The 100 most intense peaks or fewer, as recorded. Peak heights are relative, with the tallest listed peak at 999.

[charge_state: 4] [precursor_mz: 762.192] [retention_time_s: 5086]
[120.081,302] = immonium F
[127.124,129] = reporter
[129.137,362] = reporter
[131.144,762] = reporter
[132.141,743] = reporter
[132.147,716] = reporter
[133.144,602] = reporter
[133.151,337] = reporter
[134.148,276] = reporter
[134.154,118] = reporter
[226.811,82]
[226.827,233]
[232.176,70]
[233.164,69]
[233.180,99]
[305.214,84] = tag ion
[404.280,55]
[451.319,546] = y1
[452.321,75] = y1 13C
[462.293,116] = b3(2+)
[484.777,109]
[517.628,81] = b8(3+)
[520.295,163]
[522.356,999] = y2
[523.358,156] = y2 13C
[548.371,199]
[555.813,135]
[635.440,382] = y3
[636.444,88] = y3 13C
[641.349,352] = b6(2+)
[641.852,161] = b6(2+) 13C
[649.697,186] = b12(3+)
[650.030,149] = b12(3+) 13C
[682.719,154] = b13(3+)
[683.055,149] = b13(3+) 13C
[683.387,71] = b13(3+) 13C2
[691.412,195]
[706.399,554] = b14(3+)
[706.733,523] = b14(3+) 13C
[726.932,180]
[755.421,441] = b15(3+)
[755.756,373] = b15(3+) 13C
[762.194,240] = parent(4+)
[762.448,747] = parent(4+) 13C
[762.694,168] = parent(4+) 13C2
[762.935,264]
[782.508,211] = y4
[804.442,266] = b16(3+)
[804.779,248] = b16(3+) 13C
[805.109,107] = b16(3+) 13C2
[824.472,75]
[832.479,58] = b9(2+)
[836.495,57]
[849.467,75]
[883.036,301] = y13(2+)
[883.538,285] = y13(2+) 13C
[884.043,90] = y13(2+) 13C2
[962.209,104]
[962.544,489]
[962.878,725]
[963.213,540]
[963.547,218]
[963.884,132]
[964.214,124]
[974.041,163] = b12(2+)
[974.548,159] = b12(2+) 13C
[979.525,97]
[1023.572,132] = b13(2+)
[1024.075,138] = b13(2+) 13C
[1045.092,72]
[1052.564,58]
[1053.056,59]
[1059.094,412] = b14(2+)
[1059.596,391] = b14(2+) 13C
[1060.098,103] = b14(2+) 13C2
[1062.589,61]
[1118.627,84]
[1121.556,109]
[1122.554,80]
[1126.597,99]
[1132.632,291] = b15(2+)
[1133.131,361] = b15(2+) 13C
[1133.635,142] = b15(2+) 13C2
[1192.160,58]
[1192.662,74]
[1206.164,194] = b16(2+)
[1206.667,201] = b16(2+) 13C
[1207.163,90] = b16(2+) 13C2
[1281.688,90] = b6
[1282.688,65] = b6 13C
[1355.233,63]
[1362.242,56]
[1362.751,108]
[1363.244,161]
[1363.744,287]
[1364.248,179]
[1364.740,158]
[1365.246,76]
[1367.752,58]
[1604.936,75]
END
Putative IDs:
1. [TMTpro]-K[TMTpro]ADENDIRLPGEVAFFIAK[TMTpro]: 0.99
Elemental formula: C121[13C]21H228N28[15N]6O38
Theoretical neutral mass: 3044.7480 Da
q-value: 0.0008
Stretches of unproven order: K1-D3, E4-D6, I7-R8, P10-E12

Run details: Digestion protease: trypsin. Acquired on Orbitrap Fusion Lumos.